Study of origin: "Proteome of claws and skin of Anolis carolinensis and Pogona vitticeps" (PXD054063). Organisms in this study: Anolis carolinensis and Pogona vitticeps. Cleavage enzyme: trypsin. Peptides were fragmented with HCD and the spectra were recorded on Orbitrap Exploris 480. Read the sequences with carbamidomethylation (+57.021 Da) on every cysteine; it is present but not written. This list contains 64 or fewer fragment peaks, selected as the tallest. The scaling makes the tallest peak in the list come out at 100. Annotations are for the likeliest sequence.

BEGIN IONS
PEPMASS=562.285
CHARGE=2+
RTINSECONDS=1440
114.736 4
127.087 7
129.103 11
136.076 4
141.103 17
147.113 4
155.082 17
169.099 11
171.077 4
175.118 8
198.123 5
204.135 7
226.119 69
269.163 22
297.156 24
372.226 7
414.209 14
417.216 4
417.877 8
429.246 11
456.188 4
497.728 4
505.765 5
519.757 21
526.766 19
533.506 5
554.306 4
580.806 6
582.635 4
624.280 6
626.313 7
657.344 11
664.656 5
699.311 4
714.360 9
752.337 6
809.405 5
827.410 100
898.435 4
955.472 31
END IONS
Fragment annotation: 147.11 y1, 204.14 y2, 372.23 y4, 429.25 y5, 657.34 y7, 714.36 y8, 827.41 y9, 414.21 y9++, 898.44 y10, 955.47 y11, 526.77 y12++, 169.10 b2, 226.12 b3, 297.16 b4, 752.34 b9, 129.10 y1-H2O, 141.10 a2, 198.12 a3, 269.16 a4, 127.09 PG-CO internal, 155.08 PG internal, 171.08 P(ox)G internal
Suggested sequence: APGAP(ox)GPMGPAGK [0.99]
Mods: oxidation on P5 | Molecular formula: C48H78N14O15S | Explained intensity: 79% | Bonds covered: 10 of 12 | Precursor neutral mass: 1122.555 Da | Cleavage: one end was not made by the enzyme